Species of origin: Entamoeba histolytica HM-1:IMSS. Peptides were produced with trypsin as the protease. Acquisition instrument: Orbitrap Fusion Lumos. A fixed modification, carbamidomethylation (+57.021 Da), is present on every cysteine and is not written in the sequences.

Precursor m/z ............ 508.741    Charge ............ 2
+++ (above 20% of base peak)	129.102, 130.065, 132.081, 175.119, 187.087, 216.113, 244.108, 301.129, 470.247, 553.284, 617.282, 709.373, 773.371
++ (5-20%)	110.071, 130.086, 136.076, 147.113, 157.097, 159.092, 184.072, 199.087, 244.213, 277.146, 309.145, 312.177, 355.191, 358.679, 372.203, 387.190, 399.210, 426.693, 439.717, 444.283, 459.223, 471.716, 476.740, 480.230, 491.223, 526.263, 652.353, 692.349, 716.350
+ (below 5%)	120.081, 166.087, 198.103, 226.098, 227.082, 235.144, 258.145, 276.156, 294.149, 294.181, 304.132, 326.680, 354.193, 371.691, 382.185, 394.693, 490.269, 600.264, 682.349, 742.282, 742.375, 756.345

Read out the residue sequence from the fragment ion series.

The precursor sits at m/z 508.741 with charge 2+, so the neutral mass is 1015.467 Da.

y series, read from the C-terminus, beginning at water plus a proton (19.018):
y1 175.119: +156.101 = R
y2 312.177: +137.058 = H
y3 399.210: +87.033 = S
y4 470.247: +71.037 = A
y5 617.282: +147.035 = M(+15.99)
y6 716.350: +99.068 = V
y7 773.371: +57.021 = G
From: last y ion; to: whole peptide (MH+); difference: 243.10 = a mass that would fit D + K, or D + Q, or E + N, or G + W

Start at 1.007 (a proton) and follow the b series from the N-terminus:
b2 244.108: +243.101 = a mass that would fit D + Q, or E + N, or G + W
b3 301.129: +57.021 = G

Result: [gap 243.101]GVM(ox)ASHR, incomplete where a mass is shown.

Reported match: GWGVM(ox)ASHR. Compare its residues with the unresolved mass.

243.101: GW, 243.101 by calculation
Its calculated mass is 1015.466 Da, and the precursor gives 1015.467.

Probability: 99%
Fragment annotation: 175.119 = y1 +R, 312.177 = y2 +H, 399.210 = y3 +S, 470.247 = y4 +A, 617.282 = y5 +M(ox), 309.145 = y5^2, 716.350 = y6 +V, 358.679 = y6^2, 773.371 = y7 +G, 387.190 = y7^2, 480.230 = y8^2 +W, 244.108 = b2 +GW, 301.129 = b3 +G, 553.284 = y5-CH4SO, 277.146 = y5-CH4SO^2, 652.353 = y6-CH4SO, 326.680 = y6-CH4SO^2, 709.373 = y7-CH4SO, 756.345 = y7-NH3, 355.191 = y7-CH4SO^2, 471.716 = y8-NH3^2, 226.098 = b2-H2O, 382.185 = b4-H2O, 600.264 = b6-H2O, 216.113 = a2, 476.740 = precursor-CH4SO^2, 129.102 = int(GV-CO), 157.097 = int(GV), 304.132 = int(GVM(ox)), 110.071 = immonium H, 159.092 = immonium W